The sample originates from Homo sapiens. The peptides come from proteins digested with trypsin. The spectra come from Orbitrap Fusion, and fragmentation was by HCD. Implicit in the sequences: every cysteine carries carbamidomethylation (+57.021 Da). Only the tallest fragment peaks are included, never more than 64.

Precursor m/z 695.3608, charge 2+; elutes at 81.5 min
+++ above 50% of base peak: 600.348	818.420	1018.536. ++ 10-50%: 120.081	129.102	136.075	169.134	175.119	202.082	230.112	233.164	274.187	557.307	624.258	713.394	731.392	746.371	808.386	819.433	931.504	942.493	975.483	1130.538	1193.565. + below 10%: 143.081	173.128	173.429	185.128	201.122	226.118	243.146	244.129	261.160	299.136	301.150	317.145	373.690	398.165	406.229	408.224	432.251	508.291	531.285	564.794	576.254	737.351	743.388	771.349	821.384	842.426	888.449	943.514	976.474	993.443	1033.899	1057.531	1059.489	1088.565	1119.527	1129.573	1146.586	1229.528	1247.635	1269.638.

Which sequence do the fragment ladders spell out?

Precursor record: m/z 695.3608 | charge 2+ | neutral mass 1388.707 Da.

We read the y series from the C-terminus, starting from water plus a proton (19.018):
y1 175.119: +156.101 = R
y? 432.251: +257.132 = maybe A + W, or E + K, or R + T; order not shown
y? 600.348: +168.097 = maybe A + P; order not shown
y? 731.392: +131.044 = M
y? 818.420: +87.028 = S
y? 931.504: +113.084 = L/I
y? 1018.536: +87.032 = S
y? 1146.586: +128.050 = Q
y? 1247.635: +101.049 = T
Last y ion to MH+: 142.08 = perhaps A + A

From a start of one proton (1.007), the b ions read from the N-terminal end:
b2 143.081: +142.074 = perhaps A + A
b3 244.129: +101.048 = T

Putting the steps together: <gap 142.074>TQSLSM<gap 168.097><gap 257.132>R. This is not a full sequence. L stands for leucine or isoleucine, which have the same mass.

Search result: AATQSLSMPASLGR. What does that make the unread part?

- AA: calculated 142.074, observed 142.074
- PA: calculated 168.090, observed 168.097
- SLG: calculated 257.138, observed 257.132
Its calculated mass is 1388.708 Da, and the precursor gives 1388.707.

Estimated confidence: 0.99
Fragment ions: 143.08: b2, 173.13: int(SL-CO), 175.12: y1, 201.12: int(SL), 226.12: b3-H2O, 230.11: int(TQ), 244.13: b3, 299.14: int(TQS-H2O), 301.15: int(ATQ), 317.15: int(TQS), 432.25: y4, 564.79: y11-H2O^2, 600.35: y6, 731.39: y7, 818.42: y8, 931.50: y9, 1018.54: y10, 1129.57: y11-NH3, 1146.59: y11, 1247.64: y12